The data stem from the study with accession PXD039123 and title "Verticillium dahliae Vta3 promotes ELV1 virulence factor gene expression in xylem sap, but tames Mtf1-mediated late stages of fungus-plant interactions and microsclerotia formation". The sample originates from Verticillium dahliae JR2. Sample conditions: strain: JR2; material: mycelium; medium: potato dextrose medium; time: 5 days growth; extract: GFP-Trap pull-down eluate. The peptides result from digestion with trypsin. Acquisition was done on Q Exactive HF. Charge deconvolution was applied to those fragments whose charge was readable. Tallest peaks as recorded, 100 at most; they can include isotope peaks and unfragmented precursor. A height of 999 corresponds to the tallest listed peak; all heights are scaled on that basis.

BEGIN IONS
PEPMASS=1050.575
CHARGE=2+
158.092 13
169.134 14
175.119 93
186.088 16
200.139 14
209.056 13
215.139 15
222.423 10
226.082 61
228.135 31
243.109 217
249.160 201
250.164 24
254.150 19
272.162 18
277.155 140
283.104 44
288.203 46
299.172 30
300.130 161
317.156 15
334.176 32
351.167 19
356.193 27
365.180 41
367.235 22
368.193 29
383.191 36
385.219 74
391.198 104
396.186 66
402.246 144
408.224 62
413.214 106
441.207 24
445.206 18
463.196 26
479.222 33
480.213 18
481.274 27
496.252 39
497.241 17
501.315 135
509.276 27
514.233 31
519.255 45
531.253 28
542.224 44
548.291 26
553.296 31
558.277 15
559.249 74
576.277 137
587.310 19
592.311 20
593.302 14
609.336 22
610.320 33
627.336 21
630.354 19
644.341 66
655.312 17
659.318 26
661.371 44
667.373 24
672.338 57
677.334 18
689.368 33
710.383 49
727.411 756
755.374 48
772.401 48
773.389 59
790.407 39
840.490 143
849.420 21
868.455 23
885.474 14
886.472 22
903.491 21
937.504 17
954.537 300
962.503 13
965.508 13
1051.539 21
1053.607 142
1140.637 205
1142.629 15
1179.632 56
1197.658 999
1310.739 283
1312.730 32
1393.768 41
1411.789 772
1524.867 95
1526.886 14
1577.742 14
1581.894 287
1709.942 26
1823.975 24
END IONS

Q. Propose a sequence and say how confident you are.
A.
1) YINQGITLGSVNLPEVNLR 0.99

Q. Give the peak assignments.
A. 1197.658 is y11+; 1411.789 is y13+; 727.411 is y6+; 954.537 is y8+; 1581.894 is y15+; 1310.739 is y12+; 243.109 is NQ internal; 1140.637 is y10+; 249.160 is a2+; 300.130 is NQG internal; 402.246 is y3+; 840.490 is y7+; 1053.607 is y9+; 277.155 is b2+; 576.277 is b5+; 501.315 is y4+; 413.214 is INQG internal; 391.198 is b3+; 1524.867 is y14+; 175.119 is y1+; 559.249 is b5-NH3+; 385.219 is y3-NH3+; 773.389 is b7-NH3+; 672.338 is b6-NH3+; 710.383 is y6-NH3+; 772.401 is b7-H2O+; 288.203 is y2+; 519.255 is b4+; 661.371 is a6+; 1393.768 is y13-H2O+; 790.407 is b7+; 689.368 is b6+; 228.135 is IN internal; 553.296 is PEVNL internal; 299.172 is QGI internal; 356.193 is INQ internal; 1709.942 is y16+; 250.164 is a2+ isotope; 886.472 is b8-NH3+; 903.491 is b8+; 254.150 is GIT-H2O internal; 630.354 is y5+; 272.162 is GIT internal; 937.504 is y8-NH3+; 186.088 is QG internal; 215.139 is IT internal; 885.474 is b8-H2O+; 200.139 is IN-CO internal; 158.092 is y1-NH3+